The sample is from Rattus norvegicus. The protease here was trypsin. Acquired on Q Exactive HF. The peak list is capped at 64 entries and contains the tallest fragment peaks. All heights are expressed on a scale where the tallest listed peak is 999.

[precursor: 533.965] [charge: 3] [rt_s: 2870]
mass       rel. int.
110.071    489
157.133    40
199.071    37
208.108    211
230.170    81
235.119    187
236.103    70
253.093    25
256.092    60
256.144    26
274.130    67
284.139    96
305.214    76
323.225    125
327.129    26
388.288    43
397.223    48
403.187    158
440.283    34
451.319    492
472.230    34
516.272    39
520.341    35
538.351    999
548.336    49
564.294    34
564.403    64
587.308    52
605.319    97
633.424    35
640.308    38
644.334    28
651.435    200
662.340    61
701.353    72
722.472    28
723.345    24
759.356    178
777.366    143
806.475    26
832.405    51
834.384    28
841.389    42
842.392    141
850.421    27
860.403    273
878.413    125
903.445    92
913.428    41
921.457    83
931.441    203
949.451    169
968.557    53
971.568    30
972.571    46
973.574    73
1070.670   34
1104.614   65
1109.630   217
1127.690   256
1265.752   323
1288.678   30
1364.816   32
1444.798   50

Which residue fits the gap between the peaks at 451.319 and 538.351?
It works out to 87.032, which fits serine (S) (residue mass 87.032).

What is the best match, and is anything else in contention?
HPWIAGDTALSK[TMTpro], probability 99%

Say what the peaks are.
- 110.071: imm H
- 235.119: b2
- 256.144: int. PW-28
- 284.139: int. PW
- 305.214: whole tag
- 397.223: int. PWI
- 403.187: b3-18
- 451.319: y1
- 516.272: b4-18
- 520.341: y2-18
- 538.351: y2
- 587.308: b5-18
- 605.319: b5
- 633.424: y3-18
- 640.308: int. PWIAGD
- 644.334: b6-18
- 651.435: y3
- 662.340: b6
- 722.472: y4
- 759.356: b7-18
- 777.366: b7
- 850.421: a8
- 860.403: b8-18
- 878.413: b8
- 921.457: a9
- 931.441: b9-18
- 949.451: b9
- 1444.798: y11-18

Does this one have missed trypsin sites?
Missed sites: 0.

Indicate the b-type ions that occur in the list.
b2, b5, b6, b7, b8 and b9.